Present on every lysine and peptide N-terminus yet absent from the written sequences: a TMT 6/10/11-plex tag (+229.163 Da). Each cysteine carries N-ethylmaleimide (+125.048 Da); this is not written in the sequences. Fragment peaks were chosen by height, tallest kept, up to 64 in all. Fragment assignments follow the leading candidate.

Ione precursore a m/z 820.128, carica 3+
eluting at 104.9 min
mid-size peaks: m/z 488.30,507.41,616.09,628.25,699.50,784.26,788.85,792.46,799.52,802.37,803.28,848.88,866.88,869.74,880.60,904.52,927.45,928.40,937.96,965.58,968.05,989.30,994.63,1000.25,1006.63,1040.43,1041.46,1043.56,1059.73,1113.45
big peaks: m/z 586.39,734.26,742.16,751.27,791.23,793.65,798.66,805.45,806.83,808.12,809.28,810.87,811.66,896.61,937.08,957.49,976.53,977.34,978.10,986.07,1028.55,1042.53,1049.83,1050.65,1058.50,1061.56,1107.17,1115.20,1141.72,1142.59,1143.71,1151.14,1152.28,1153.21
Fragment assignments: 488.30 [y4] | 1061.56 [y7 +SKE] | 880.60 [y13²⁺] | 937.08 [y14²⁺ +L] | 994.63 [y15²⁺ +D] | 1058.50 [y16²⁺ +Q] | 586.39 [b3 +LQD] | 957.49 [b6 +LEE] | 1028.55 [b7 +A] | 1141.72 [b8 +L] | 986.07 [b13²⁺] | 1050.65 [b14²⁺ +E] | 1107.17 [b15²⁺ +L] | 1142.59 [b16²⁺ +A] | 699.50 [b4 or b10²⁺]
Candidate: LQDLEEALQQSKEELAR
Assignment confidence: 99%
Runners-up: none
PTMs: only the fixed ones
Bonds covered: 12 of 16
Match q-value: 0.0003
Observed mass: 2457.362 Da

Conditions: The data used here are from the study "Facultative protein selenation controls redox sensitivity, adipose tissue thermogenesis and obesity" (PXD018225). Source species: Mus musculus. Protein digestion was performed with trypsin. Instrument and fragmentation method: LTQ Orbitrap Velos, CID. Expect fragment mass errors of up to 0.5 m/z.